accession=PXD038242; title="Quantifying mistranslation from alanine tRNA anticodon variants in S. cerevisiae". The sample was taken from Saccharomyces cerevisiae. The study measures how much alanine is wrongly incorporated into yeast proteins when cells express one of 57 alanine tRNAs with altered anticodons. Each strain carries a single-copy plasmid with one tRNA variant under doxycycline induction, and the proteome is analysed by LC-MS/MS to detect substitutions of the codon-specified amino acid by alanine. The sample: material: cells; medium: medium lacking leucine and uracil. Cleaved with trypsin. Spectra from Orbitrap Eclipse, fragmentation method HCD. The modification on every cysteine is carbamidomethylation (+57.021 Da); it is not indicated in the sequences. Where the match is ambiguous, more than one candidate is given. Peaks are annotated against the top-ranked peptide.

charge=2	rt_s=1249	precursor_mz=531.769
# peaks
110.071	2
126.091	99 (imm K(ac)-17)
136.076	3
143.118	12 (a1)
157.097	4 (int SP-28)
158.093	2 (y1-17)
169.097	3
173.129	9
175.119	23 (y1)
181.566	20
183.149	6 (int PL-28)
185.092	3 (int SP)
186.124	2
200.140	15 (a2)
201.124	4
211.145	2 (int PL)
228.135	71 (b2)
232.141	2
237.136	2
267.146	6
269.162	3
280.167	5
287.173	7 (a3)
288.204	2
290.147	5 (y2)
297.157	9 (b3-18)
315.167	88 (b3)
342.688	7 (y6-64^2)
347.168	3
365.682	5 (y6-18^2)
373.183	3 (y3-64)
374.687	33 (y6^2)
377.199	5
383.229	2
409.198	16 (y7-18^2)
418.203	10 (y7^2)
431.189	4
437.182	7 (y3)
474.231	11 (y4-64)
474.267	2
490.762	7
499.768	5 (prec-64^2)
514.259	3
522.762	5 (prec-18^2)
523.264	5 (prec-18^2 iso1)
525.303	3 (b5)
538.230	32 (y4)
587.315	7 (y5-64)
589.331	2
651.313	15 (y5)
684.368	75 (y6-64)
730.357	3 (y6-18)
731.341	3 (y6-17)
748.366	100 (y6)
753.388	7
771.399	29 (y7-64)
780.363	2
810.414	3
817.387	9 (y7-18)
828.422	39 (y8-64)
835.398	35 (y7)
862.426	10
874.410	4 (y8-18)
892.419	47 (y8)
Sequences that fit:
1. K(+42.01)GSPLTM(+15.99)DR: 99%
Modified residues: acetylation on K1 and oxidation on M7
Formula: C43H75N13O16S
Calculated mass: 1061.5175 Da
Share of listed intensity explained: 88%
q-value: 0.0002
Taxon: Saccharomyces cerevisiae
Residues the ladder does not order: none